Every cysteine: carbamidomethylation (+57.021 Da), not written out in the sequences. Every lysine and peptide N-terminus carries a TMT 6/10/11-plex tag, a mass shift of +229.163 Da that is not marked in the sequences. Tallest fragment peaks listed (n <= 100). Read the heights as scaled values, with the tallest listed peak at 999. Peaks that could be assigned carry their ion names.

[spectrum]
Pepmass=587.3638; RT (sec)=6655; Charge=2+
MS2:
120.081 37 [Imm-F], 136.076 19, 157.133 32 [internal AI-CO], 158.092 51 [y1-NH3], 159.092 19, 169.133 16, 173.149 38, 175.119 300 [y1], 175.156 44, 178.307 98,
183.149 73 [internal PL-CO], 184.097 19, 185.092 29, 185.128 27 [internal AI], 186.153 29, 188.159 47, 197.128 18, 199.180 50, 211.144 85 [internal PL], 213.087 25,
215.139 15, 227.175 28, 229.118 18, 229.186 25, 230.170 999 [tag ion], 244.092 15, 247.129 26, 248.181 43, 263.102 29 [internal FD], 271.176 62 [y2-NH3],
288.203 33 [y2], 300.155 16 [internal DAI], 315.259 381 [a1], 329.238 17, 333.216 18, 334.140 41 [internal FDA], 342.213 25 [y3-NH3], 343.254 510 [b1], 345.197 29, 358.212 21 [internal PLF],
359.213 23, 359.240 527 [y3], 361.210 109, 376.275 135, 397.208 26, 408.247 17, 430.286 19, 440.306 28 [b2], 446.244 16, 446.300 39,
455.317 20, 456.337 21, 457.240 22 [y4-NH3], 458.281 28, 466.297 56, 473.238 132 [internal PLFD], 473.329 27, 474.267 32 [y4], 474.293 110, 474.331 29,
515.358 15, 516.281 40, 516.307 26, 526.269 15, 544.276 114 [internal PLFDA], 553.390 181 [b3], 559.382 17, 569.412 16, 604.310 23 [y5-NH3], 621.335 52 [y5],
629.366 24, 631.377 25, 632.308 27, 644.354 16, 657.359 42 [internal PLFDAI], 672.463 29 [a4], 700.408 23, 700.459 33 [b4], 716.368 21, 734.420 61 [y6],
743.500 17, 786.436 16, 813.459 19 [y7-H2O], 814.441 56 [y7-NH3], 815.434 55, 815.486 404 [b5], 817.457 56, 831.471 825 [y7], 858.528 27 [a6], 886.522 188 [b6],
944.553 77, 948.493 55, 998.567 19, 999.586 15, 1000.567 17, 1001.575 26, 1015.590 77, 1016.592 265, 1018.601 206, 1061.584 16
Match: LPLFDAIR
How sure: very strong
Competing matches: none close
Molecular formula: C53[13C]4H93N12[15N]O13
Theoretical neutral mass: 1172.7120 Da
Mass error: +0.9 ppm
Matched intensity: 68%
Cleavages seen: 7 of 7
Protein: Harmonin (Ush1c, Q9ES64)
Protein positions: 56-63
Taxon: Mus musculus

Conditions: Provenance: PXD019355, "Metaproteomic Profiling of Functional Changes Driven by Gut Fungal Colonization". Species sampled: Mus musculus. Sample conditions: material: jejunal tissue. Digestion: trypsin. The peptide ions were fragmented by HCD; the mass spectrometer was Orbitrap Fusion Lumos.